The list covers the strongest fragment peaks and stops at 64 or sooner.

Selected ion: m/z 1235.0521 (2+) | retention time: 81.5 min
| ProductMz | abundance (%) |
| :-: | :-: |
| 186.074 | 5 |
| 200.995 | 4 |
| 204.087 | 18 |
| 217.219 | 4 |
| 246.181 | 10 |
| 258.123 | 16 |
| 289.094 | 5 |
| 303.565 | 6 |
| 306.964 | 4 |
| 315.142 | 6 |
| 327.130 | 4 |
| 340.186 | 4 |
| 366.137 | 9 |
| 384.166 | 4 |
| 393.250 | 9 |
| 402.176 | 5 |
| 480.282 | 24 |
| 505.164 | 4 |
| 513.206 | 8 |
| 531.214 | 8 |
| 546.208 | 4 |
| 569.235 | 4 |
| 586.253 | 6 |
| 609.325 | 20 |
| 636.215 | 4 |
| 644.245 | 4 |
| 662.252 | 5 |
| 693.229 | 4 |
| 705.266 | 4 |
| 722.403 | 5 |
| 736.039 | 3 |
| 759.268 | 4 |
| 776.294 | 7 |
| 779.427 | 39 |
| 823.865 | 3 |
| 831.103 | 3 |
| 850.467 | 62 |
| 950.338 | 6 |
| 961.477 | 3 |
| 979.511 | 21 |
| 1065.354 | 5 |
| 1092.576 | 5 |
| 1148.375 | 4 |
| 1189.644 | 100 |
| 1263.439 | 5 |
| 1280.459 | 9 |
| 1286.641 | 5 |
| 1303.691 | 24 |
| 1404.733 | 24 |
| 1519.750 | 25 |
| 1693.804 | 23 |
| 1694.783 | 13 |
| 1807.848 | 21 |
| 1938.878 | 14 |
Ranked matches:
1. AWGSEMNC[Propionamide]DTNPLEAGLESFVK 99%
Mods: propionamide on C8 | Chemical formula: C106H161N27O37S2 | Theoretical neutral mass: 2468.0988 Da | Error: -3.7 ppm | Matched intensity: 82% | Cleavages seen: 19 of 21 | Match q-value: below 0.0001 | Protein: Dimethylglycine dehydrogenase (DMGDH, F1MDJ6) | Position in protein: 726-747 | Order not fixed by the main ion series: A1-W2, V21-K22
Annotation: {"y2": 246.181, "y3": 393.250, "y4": 480.282, "y5": 609.325, "y6": 722.403, "y7": 779.427, "y8": 850.467, "y9": 979.511, "y10": 1092.576, "y11": 1189.644, "y12": 1303.691, "y13": 1404.733, "y14": 1519.750, "y15": 1693.804, "y16": 1807.848, "y17": 1938.878, "b2": 258.123, "b3": 315.142, "b4": 402.176, "b5": 531.214, "b6": 662.252, "b7": 776.294, "b8": 950.338, "b11": 1280.459, "y12-NH3": 1286.641, "b4-H2O": 384.166, "b5-H2O": 513.206, "b6-H2O": 644.245, "b7-NH3": 759.268, "b11-NH3": 1263.439, "int NC[Propionamide]": 289.094, "int PLE": 340.186}

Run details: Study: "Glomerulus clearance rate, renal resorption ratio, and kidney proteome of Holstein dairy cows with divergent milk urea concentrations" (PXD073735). The origin of the sample is Bos taurus. Experimental condition: strain: German Holstein; material: kidney cortex and medulla; medium: total mixed ration, 15% crude protein. Digested with trypsin. The measurements were made on Q Exactive HF.